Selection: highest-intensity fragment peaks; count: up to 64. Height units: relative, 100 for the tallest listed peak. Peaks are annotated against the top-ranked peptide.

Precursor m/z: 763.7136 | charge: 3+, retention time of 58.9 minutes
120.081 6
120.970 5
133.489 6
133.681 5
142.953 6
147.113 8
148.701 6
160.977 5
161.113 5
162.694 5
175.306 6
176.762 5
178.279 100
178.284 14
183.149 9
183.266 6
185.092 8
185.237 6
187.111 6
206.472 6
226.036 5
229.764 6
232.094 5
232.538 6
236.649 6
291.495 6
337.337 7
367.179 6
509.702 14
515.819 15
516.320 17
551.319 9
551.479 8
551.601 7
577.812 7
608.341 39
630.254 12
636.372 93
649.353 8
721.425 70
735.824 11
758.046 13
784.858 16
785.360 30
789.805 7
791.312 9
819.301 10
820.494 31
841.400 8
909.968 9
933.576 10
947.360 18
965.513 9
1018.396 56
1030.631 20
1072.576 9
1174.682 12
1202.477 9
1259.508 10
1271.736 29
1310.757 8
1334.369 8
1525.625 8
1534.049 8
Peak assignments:
m/z 636.372: y12^2
m/z 721.425: y6
m/z 1018.396: b9
m/z 608.341: y5
m/z 820.494: y7
m/z 785.360: b15^2+i
m/z 1271.736: y12
m/z 1030.631: y9
m/z 947.360: b8
m/z 516.320: y9^2+i
m/z 784.858: b15^2
m/z 515.819: y9^2
m/z 509.702: b9^2
m/z 630.254: b12^2
m/z 1174.682: y11
m/z 1259.508: b12
m/z 819.301: b7
m/z 933.576: y8
m/z 1202.477: b11
m/z 551.319: y4
m/z 841.400: b16^2
m/z 185.092: internal PS
m/z 147.113: y1
Peptide matches:
1. DKESDEDQAPSGPLVIGYQIK, probability 99%
Precursor mass error: +0.8 ppm | Bonds covered: 12 of 20 | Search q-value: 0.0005 | From protein: DNA polymerase III PolC-type (polC, P13267) | Species: Bacillus subtilis

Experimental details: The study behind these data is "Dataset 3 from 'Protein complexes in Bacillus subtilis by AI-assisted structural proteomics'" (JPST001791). The sample derives from Bacillus subtilis subsp. subtilis str. 168. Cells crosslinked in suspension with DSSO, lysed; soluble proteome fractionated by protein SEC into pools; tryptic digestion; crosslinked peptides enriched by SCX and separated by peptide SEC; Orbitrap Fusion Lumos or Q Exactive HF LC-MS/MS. Protease for the digest: trypsin. What were the spectra measured on? Orbitrap Fusion Lumos.